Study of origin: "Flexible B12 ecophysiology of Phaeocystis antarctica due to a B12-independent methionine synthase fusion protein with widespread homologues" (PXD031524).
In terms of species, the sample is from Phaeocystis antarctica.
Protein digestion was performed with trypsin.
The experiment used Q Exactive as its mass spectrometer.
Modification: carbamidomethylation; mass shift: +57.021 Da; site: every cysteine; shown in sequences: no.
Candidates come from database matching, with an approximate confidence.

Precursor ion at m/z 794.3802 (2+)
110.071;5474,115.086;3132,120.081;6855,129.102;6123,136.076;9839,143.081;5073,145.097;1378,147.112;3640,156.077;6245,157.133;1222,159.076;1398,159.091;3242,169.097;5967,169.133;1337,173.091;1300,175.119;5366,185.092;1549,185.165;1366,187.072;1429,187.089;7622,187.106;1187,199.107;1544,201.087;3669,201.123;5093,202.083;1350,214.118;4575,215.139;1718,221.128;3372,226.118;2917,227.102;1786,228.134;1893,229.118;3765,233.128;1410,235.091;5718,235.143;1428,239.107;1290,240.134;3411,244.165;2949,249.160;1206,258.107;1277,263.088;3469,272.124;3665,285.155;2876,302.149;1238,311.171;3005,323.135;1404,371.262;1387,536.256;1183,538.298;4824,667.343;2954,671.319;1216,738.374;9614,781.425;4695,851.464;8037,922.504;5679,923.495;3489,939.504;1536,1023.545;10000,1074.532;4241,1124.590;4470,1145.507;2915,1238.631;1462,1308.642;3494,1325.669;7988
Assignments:
mz,ion
175.119,y1
538.298,y4
667.343,y5
738.374,y6
851.464,y7
922.504,y8
1023.545,y9
1124.590,y10
1238.631,y11
1325.669,y12
263.088,b2
1308.642,y12-17
235.091,a2
136.076,immonium Y
Interpretation: MMSNTTAIAELYSR
Confidence: secure, 99%
Modified residues: none | Calculated mass: 1586.7433 Da | Precursor error: +1.6 ppm | Intensity explained: 37% | Source protein: Tubulin/FtsZ 2-layer sandwich domain-containing protein (PANT1444_LOCUS2142, A0A7S0HDG0) | Protein's organism: Phaeocystis antarctica